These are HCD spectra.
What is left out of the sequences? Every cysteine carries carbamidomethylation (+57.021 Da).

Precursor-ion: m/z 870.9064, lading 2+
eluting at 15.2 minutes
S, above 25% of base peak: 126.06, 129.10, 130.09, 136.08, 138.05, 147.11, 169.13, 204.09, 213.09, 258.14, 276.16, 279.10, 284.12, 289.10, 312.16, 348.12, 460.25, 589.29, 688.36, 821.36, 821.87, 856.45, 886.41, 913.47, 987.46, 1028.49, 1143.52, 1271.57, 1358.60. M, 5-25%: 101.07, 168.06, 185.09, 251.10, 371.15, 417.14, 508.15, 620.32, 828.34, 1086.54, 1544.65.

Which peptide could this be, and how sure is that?
VPDASQDDGPAVERPST (confident, 99%)

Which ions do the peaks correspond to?
imm(Q) (101.07), a2 (169.13), PDA internal (284.12), b3 (312.16), PDAS internal (371.15), y4 (460.25), y5 (589.29), y6 (688.36), y16^2 (821.36), y16^2 iso1 (821.87), b8 (828.34), y8 (856.45), y9 (913.47), y10 (1028.49), y11 (1143.52), y12 (1271.57), y13 (1358.60), y15 (1544.65)